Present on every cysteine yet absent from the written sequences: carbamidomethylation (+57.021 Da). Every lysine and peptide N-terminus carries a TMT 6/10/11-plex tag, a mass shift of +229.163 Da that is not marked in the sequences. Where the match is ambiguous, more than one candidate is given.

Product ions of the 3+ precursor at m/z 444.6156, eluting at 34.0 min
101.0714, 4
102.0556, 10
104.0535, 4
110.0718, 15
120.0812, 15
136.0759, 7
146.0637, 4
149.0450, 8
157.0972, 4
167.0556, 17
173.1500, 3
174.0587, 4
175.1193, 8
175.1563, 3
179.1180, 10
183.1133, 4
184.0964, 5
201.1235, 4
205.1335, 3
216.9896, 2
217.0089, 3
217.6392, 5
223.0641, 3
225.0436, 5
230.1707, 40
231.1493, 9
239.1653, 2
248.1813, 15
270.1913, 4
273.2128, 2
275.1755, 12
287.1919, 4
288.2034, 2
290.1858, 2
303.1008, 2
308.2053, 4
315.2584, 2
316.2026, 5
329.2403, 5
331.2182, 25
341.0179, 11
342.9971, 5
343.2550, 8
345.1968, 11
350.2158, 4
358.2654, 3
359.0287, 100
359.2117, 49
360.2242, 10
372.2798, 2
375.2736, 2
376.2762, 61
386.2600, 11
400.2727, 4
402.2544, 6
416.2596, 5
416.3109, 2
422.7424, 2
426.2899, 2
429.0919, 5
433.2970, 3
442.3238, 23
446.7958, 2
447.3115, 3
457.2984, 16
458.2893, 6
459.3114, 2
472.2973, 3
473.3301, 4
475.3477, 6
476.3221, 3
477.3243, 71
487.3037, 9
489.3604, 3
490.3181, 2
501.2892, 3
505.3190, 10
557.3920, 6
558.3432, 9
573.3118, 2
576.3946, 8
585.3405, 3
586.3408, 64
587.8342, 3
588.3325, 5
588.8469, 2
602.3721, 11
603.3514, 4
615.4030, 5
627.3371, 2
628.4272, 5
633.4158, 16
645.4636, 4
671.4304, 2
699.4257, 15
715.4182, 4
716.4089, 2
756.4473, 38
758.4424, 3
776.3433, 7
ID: GVAELGVTK 0.99
Molecular formula: C54[13C]8H108N12[15N]2O17
Monoisotopic mass: 1330.8226 Da
Error: +1.8 ppm
Matched intensity: 39%
Bonds covered: 8 of 8
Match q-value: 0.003
Measured neutral mass: 1330.825 Da
Fragment annotation:
477.3243	y2
586.3408	b4
376.2762	y1
230.1707	whole tag
756.4473	b6
457.2984	b3
633.4158	y4
699.4257	b5
386.2600	b2
102.0556	E immonium
558.3432	a4
576.3946	y3
615.4030	y4-H2O
287.1919	b1
308.2053	y4-H2O++
358.2654	a2
459.3114	y2-H2O
671.4304	a5
239.1653	y2++

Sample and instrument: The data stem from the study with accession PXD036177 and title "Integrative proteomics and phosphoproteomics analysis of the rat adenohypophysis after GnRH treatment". Material from Rattus norvegicus was analysed. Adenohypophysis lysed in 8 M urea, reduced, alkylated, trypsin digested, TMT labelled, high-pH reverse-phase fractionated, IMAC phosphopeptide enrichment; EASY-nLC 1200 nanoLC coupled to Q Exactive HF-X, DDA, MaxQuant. The sample: material: adenohypophysis; multiplexed conditions: negative control and GnRH (gonadorelin) treated. Digestion protease: trypsin. Method used for fragmentation: HCD.